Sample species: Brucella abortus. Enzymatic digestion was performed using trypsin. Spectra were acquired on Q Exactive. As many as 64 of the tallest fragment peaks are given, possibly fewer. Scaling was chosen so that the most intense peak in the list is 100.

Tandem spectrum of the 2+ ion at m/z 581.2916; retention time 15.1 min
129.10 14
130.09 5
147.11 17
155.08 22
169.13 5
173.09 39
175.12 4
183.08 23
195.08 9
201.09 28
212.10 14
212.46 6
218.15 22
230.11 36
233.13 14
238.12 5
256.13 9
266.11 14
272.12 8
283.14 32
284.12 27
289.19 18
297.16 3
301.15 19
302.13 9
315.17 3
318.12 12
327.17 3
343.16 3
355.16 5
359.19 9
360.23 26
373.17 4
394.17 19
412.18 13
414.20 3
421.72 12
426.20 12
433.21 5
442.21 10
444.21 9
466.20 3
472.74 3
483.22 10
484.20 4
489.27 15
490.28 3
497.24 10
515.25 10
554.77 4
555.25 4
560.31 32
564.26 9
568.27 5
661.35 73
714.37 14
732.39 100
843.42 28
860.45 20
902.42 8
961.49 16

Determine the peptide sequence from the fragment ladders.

The 2+ precursor at m/z 581.2916 corresponds to a neutral mass of 1160.569 Da.

y series (read from the C-terminus; start 19.018, water plus a proton):
y1 147.11: +128.09 = K
y2 218.15: +71.04 = A
y3 289.19: +71.04 = A
y4 360.23: +71.04 = A
y5 489.27: +129.04 = E
y6 560.31: +71.04 = A
y7 661.35: +101.04 = T
y8 732.39: +71.04 = A
y9 860.45: +128.06 = Q
y10 961.49: +101.04 = T
Last y ion to MH+: 200.09 = a mass that would fit A + E

The b ions, taken from the N-terminus, build up from a proton (1.007):
b2 201.09: +200.08 = a mass that would fit A + E
b3 302.13: +101.04 = T

Combined: [200.08]TQATAEAAAK. These steps give only the mass of each gap.

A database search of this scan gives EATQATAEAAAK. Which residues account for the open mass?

EA accounts for the 200.08 gap (calc. 200.080).
Total: 1160.567 Da calculated, 1160.569 Da from the precursor.

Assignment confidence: 99%
What each peak is:
* 732.39 = y8
* 661.35 = y7
* 173.09 = a2
* 230.11 = int. TQ
* 283.14 = int. ATQ-H2O
* 560.31 = y6
* 201.09 = b2
* 843.42 = y9-NH3
* 284.12 = b3-H2O
* 360.23 = y4
* 183.08 = b2-H2O
* 218.15 = y2
* 860.45 = y9
* 301.15 = int. ATQ
* 289.19 = y3
* 147.11 = y1
* 961.49 = y10
* 489.27 = y5
* 714.37 = y8-H2O
* 129.10 = y1-H2O
* 212.10 = int. TQ-H2O
* 412.18 = b4-H2O
* 421.72 = y9-H2O^2
* 483.22 = b5-H2O
* 302.13 = b3
* 272.12 = int. AEA
* 130.09 = y1-NH3
* 373.17 = int. ATAE
* 484.20 = b5-NH3
* 472.74 = y10-NH3^2
* 343.16 = int. AEAA